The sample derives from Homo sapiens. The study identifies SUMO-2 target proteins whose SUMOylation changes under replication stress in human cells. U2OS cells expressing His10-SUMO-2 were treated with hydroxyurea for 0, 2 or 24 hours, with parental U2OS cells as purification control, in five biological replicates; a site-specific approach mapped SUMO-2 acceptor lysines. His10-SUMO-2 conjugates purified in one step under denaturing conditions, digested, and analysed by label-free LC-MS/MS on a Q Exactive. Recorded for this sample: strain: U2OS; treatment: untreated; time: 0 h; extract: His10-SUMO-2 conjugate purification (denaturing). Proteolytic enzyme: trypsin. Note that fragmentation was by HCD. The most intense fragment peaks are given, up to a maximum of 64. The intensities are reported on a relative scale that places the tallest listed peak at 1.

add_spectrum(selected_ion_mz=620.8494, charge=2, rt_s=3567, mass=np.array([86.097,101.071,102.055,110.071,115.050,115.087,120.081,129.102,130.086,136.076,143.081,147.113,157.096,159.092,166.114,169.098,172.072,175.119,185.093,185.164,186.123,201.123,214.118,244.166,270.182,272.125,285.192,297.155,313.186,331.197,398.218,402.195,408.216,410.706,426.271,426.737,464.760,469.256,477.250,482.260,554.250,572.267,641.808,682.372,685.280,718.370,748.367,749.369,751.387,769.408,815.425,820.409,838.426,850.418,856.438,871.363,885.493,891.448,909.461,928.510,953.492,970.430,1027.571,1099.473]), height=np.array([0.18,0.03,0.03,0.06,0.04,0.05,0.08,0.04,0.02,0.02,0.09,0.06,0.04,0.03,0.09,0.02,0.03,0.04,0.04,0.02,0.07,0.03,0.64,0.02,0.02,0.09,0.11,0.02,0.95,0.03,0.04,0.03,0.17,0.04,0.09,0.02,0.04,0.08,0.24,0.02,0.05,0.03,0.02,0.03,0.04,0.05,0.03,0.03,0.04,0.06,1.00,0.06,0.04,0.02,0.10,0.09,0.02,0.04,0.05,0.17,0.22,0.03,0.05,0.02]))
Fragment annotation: 86.097 (L/I immonium) | 115.050 (b1) | 129.102 (y1-H2O) | 130.086 (y1-NH3) | 147.113 (y1) | 157.096 (SP-CO internal) | 185.093 (SP internal) | 186.123 (a2) | 214.118 (b2) | 244.166 (y2) | 285.192 (a3) | 313.186 (b3) | 331.197 (y3) | 408.216 (y9++) | 426.271 (b4) | 464.760 (y10++) | 718.370 (y8) | 815.425 (y9) | 928.510 (y10) | 1027.571 (y11)
Best match: (+43.01)-AVVLPGGTATSPK - almost certain
Mods: carbamylation on the N-terminus; Formula: C54H93N15O18; Share of listed intensity explained: 63%; Cleavages seen: 8 of 12; Taxon: Homo sapiens; Stretches of unproven order: G6-T10